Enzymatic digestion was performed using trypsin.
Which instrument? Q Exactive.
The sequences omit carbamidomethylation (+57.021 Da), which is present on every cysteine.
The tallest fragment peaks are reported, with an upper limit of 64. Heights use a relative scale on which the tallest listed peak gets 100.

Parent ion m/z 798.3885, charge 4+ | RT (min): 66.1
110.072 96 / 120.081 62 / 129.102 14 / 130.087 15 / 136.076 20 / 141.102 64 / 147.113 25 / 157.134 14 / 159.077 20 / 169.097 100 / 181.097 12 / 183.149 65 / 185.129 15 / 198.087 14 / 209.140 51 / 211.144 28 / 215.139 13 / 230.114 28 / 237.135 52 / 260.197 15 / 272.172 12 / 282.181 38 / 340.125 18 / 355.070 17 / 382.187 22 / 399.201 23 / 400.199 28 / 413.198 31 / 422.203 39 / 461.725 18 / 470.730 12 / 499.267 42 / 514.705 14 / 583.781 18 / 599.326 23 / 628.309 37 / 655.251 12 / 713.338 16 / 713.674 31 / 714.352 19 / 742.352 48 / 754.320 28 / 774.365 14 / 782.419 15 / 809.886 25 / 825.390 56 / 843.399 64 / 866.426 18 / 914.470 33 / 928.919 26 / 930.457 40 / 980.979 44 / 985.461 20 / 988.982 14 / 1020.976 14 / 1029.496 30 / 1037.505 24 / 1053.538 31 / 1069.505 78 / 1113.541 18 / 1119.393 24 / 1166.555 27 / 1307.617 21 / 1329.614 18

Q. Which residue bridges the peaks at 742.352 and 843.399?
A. Difference 101.047, in line with threonine (T) (residue mass 101.048).

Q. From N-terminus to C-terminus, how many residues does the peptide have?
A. It has 28 residues.

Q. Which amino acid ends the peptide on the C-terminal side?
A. Lysine, i.e. K.

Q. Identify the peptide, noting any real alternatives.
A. HVYVENTPLPAISDM[Oxidation]SIGHAMEFFNNLK
Estimated confidence: 98%

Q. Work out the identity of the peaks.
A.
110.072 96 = imm(H) / 120.081 62 = imm(F) / 129.102 14 = y1-H2O+ / 130.087 15 = y1-NH3+ / 136.076 20 = imm(Y) / 141.102 64 = internal-PA-CO / 147.113 25 = y1+ / 157.134 14 = internal-AI-CO / 159.077 20 = ? / 169.097 100 = internal-PA / 181.097 12 = ? / 183.149 65 = internal-PL-CO / 185.129 15 = internal-AI / 198.087 14 = ? / 209.140 51 = a2+ / 211.144 28 = internal-PL / 215.139 13 = ? / 230.114 28 = ? / 237.135 52 = b2+ / 260.197 15 = y2+ / 272.172 12 = ? / 282.181 38 = internal-LPA / 340.125 18 = ? / 355.070 17 = ? / 382.187 22 = b3-H2O+ / 399.201 23 = ? / 400.199 28 = b3+ / 413.198 31 = b7-H2O++ / 422.203 39 = b7++ / 461.725 18 = b8-H2O++ / 470.730 12 = b8++ / 499.267 42 = b4+ / 514.705 14 = ? / 583.781 18 = ? / 599.326 23 = ? / 628.309 37 = b5+ / 655.251 12 = ? / 713.338 16 = y19+++ / 713.674 31 = y19+++ M+1 / 714.352 19 = a6+ / 742.352 48 = b6+ / 754.320 28 = ? / 774.365 14 = ? / 782.419 15 = y6+ / 809.886 25 = ? / 825.390 56 = b7-H2O+ / 843.399 64 = b7+ / 866.426 18 = ? / 914.470 33 = ? / 928.919 26 = y16++ / 930.457 40 = ? / 980.979 44 = ? / 985.461 20 = y17++ / 988.982 14 = y18-CH4SO++ / 1020.976 14 = y18++ / 1029.496 30 = ? / 1037.505 24 = y19-CH4SO++ / 1053.538 31 = b9+ / 1069.505 78 = y19++ / 1113.541 18 = y9+ / 1119.393 24 = ? / 1166.555 27 = ? / 1307.617 21 = y11+ / 1329.614 18 = ?

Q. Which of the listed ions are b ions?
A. b2, b3, b4, b5, b6, b7, b8 and b9.

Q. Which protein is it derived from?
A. UvrABC system protein A (uvrA, Q8X5U9), residues 420 to 447.

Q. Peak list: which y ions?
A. y1, y2, y6, y9, y11, y16, y17, y18 and y19.